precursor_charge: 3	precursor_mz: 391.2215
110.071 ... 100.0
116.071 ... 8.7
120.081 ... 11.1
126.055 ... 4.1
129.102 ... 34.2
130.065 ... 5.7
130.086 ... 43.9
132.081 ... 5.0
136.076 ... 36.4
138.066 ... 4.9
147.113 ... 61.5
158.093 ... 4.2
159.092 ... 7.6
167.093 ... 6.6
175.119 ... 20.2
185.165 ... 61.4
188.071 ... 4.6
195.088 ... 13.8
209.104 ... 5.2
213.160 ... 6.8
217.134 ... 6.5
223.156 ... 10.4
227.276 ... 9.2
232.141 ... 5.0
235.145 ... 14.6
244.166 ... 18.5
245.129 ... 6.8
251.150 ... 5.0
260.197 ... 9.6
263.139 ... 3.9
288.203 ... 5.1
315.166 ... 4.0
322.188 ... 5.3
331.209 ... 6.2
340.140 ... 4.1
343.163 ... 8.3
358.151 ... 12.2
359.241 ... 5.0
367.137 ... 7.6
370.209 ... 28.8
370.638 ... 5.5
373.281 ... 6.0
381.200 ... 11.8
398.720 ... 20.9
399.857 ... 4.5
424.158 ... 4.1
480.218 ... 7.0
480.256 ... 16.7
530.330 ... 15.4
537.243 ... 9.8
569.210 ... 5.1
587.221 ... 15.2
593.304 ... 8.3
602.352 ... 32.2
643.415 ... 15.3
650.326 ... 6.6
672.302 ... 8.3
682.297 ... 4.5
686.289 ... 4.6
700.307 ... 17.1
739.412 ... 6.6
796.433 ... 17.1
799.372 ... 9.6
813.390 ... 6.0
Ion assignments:
147.113	y_1 +K
260.197	y_2 +L
373.281	y_3 +L
602.352	y_6 +GGD
739.412	y_7 +H
370.209	y_7++
796.433	y_8 +G
398.720	y_8++
480.256	y_9++ +Y
213.160	b_2 +LV
799.372	b_8
129.102	y_1-H2O
130.086	y_1-NH3
185.165	a_2
167.093	GH-CO internal
195.088	GH internal
235.145	VY-CO internal
263.139	VY internal
343.163	GGDL internal
358.151	YGH internal
367.137	HGGD internal
110.071	imm H
136.076	imm Y
What it could be:
  LVYGHGGDLLK (prob. 99%)
Formula: C54H86N14O15; Mass error: +2.5 ppm; Explained intensity: 64%; Order not fixed by the main ion series: L1-V2, G6-D8

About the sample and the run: enzyme=trypsin. Frag. method: HCD.